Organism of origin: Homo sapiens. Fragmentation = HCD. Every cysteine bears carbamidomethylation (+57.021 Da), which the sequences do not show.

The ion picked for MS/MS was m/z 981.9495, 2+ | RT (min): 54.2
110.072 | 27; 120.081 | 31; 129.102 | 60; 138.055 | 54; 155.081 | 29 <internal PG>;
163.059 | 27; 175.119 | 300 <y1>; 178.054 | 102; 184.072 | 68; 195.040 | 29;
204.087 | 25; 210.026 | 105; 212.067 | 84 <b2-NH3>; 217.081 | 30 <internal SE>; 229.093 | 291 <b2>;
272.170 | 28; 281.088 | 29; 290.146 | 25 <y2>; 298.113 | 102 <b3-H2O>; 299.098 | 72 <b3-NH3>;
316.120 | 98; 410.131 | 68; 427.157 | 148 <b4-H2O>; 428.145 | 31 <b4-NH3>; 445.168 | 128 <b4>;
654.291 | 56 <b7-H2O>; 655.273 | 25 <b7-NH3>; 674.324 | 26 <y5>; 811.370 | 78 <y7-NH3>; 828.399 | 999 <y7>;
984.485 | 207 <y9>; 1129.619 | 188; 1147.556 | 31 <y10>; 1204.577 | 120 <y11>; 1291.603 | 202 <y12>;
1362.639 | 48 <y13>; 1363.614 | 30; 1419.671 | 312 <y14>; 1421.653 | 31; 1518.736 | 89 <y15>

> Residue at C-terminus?
Arginine, written R.

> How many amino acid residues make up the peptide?
19 amino acid residues.

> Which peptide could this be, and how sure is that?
{"NNSEVGASGYGVPGPTWDR": 0.99}

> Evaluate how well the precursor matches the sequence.
We calculate m/z 981.9507, so the error is -1.2 ppm.

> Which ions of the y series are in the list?
y1, y2, y5, y7, y9, y10, y11, y12, y13, y14 and y15.

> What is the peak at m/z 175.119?
The m/z 175.119 peak is y1, meaning the last residue (R), charge 1+.

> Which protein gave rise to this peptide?
ATP-dependent RNA helicase A (DHX9, Q08211), residues 123 to 141.